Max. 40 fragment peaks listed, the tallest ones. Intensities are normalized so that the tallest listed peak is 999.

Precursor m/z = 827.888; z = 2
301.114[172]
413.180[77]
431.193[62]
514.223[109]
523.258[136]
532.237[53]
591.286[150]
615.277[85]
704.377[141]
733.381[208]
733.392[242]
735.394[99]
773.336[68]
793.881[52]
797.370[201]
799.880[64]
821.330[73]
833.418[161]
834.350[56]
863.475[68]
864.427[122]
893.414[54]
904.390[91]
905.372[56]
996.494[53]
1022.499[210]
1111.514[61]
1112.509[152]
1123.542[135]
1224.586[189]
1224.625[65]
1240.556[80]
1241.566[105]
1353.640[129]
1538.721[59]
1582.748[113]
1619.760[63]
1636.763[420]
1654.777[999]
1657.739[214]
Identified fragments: 523.258 = y4; 733.392 = y6; 864.427 = y7; 1022.499 = y9; 1123.542 = y10; 1224.586 = y11; 431.193 = b6; 532.237 = b7; 413.180 = b6-18; 514.223 = b7-18; 615.277 = b8-18; 773.336 = b10-18; 904.390 = b11-18; 1654.777 = parent
Sequence: GTGGSATTGTMPLNDFK (highly likely)
Mods: none
Molecular formula: C69H111N19O26S
Intensity explained: 46%
Bond coverage: 6 of 16
Protein: T9SS C-terminal target domain-containing protein (D1632_13735, A0A3M7L7E2)
Protein positions: 196-212
Taxon: Chryseobacterium nematophagum
Precursor neutral mass: 1653.761 Da

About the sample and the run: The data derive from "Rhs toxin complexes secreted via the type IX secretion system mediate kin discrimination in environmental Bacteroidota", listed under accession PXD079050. The biological material was derived from Chryseobacterium nematophagum. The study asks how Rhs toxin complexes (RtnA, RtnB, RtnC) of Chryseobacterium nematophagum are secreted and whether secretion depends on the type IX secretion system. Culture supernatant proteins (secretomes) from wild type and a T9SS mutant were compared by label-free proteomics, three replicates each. Sample conditions: material: culture supernatant (secreted proteins); genotype: wild type; time: overnight culture; extract: TCA precipitation. The protease here was trypsin. Analysis was carried out on timsTOF HT.